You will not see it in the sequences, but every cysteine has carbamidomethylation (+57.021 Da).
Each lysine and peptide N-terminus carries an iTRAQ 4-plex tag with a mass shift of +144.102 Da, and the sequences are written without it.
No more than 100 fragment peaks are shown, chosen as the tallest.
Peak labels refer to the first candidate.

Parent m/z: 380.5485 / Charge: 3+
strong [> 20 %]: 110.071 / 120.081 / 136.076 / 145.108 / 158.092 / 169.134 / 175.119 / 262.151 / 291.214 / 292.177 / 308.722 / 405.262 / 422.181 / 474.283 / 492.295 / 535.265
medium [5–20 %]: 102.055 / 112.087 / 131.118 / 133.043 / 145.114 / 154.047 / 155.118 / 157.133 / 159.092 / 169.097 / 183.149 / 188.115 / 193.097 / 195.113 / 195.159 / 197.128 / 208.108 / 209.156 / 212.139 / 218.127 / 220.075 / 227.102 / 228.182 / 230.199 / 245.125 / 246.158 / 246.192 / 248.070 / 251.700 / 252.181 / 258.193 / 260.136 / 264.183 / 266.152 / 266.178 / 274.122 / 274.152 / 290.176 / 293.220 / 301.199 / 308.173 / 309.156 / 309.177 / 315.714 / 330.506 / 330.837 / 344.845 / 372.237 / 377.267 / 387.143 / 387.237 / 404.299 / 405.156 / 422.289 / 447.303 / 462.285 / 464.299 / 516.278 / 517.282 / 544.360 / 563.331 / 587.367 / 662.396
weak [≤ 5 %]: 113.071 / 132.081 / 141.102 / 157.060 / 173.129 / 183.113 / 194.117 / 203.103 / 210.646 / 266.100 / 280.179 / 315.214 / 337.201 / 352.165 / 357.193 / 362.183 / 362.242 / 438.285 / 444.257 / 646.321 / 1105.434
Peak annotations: b3-H2O = 474.283 | y3 = 422.181 | whole tag = 145.108 | y1 = 175.119 | y4 = 535.265 | immonium F = 120.081 | b1 = 292.177 | b3 = 492.295 | y2 = 262.151 | b2 = 405.262 | y1-NH3 = 158.092 | immonium C(cam) = 133.043 | a1 = 264.183 | y3-NH3 = 405.156 | y2-NH3 = 245.125 | internal CS-CO = 220.075 | a3 = 464.299 | b4-H2O = 587.367 | internal LC = 274.122 | internal CS = 248.070 | immonium R-NH3 = 112.087 | a2 = 377.267
Candidates:
#1 FLSILCSR 99%
Chemical formula: C48[13C]3H86N13[15N]O13S
From protein: Annexin A4 (Anxa4, P97429)
Protein positions: 193-200
Organism: Mus musculus

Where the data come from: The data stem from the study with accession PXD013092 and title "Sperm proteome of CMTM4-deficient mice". Sample: Mus musculus. Experimental condition: material: sperm; itraq mix: Cmtm4 knockout and wild type. Proteolysis was carried out with trypsin. The spectra were recorded on Q Exactive.